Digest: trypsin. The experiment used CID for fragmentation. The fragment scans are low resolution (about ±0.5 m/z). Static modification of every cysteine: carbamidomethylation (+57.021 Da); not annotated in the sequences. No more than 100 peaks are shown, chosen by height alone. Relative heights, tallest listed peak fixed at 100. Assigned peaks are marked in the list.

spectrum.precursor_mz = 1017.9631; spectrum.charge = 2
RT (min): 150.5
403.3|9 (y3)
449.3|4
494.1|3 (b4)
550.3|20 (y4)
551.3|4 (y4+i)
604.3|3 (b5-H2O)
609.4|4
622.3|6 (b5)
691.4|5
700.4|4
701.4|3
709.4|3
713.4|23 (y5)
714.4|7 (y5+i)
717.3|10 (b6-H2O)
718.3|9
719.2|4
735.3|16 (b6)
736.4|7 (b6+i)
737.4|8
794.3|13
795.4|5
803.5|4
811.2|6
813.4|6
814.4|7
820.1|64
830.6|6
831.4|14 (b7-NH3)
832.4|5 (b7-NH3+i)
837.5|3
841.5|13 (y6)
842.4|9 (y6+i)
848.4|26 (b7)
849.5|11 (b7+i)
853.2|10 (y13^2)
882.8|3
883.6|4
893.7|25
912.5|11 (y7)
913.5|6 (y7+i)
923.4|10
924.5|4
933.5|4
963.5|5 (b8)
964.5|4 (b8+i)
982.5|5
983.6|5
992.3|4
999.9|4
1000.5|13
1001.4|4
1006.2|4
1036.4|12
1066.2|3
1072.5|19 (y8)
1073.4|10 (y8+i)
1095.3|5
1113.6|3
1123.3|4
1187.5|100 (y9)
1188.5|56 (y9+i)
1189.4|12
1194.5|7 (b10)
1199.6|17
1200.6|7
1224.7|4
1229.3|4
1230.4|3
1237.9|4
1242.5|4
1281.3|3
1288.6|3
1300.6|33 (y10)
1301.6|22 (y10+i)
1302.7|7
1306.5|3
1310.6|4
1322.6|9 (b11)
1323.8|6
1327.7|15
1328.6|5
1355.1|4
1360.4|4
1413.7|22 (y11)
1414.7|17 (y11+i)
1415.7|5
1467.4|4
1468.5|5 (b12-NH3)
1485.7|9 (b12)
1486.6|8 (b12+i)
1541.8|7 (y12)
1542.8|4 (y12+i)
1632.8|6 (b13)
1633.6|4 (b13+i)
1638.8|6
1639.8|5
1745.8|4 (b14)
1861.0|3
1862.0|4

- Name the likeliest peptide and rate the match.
  SNEYQLIDCAQYFLDR (secure)

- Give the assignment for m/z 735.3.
  For m/z 735.3, the assignment is b6: the first 6 residues (SNEYQL), charge 1+.

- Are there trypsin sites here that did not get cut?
  No site was missed.